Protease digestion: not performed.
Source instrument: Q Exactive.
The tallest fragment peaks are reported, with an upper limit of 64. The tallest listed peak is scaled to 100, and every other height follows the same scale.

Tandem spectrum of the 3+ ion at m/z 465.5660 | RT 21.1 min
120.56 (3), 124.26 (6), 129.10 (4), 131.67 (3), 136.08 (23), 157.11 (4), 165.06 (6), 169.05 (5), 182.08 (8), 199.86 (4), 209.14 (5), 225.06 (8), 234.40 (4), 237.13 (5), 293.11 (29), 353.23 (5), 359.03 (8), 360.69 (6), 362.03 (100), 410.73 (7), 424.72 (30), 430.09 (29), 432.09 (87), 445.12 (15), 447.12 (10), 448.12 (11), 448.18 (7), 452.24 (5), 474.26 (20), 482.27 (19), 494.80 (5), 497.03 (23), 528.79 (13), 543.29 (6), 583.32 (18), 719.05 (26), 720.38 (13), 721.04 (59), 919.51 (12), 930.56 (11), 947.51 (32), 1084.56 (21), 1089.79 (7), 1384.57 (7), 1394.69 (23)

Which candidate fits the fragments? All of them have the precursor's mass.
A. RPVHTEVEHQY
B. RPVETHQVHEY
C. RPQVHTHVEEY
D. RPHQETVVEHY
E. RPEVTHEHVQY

B, that is, RPVETHQVHEY. Per candidate, the matched b and y ions number 5 for A, 11 for B, 2 for C, 5 for D and 6 for E.

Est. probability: 99%
Marked peaks: 182.08 [y1+]; 448.18 [y3+]; 353.23 [b3+]; 482.27 [b4+]; 583.32 [b5+]; 720.38 [b6+]; 360.69 [b6++]; 424.72 [b7++]; 947.51 [b8+]; 474.26 [b8++]; 1084.56 [b9+]; 293.11 [y2-H2O+]; 237.13 [b2-NH3+]; 919.51 [a8+]; 136.08 [immonium Y]